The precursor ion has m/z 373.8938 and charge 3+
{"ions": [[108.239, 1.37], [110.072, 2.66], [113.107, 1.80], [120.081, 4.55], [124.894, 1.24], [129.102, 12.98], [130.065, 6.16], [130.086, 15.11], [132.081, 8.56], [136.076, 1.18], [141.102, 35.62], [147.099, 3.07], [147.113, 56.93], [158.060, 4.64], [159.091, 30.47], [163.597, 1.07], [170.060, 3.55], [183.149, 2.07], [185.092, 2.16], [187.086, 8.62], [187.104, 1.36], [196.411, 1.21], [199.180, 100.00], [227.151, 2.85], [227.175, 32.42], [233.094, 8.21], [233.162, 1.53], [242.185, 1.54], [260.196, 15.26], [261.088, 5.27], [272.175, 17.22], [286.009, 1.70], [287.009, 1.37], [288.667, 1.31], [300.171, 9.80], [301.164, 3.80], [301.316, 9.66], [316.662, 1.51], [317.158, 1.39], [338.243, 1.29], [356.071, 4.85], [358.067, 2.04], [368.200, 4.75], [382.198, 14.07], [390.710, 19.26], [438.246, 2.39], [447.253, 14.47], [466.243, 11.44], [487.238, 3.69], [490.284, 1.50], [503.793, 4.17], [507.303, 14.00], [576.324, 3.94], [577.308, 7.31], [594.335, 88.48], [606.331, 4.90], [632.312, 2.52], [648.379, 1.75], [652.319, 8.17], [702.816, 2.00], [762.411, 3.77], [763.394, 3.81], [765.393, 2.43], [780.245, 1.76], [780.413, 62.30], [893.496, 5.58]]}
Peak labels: 147.11: y1, 507.30: y4, 594.34: y5, 780.41: y6, 390.71: y6++, 893.50: y7, 447.25: y7++, 503.79: y8++, 227.18: b2, 129.10: y1-H2O, 130.09: y1-NH3, 576.32: y5-H2O, 577.31: y5-NH3, 288.67: y5-H2O++, 763.39: y6-NH3, 382.20: y6-NH3++, 438.25: y7-H2O++, 199.18: a2, 272.18: internal-LW-CO, 300.17: internal-LW, 301.16: internal-SGR, 487.24: internal-WSGR, 120.08: immonium F, 159.09: immonium W
Plausible peptides: {"ILLWSGRFK": "99%"}
Chemical formula: C55H86N14O11 | Precursor mass error: -0.4 ppm | Matched intensity: 74% | Backbone bonds with an ion: 6 of 8 | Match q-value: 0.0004 | From protein: Protein FAM162A (Fam162a, Q9D6U8) | Protein's organism: Mus musculus

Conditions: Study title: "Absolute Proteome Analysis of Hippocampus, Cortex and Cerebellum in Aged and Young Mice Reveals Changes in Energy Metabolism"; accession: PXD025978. Material from Mus musculus was analysed. Conditions of this sample: strain: C57BL/10J; extract: SDS lysate, MED FASP LysC and trypsin digest. Protein cleavage by trypsin. Tandem mass spectra were obtained on Q Exactive HF by means of HCD fragmentation.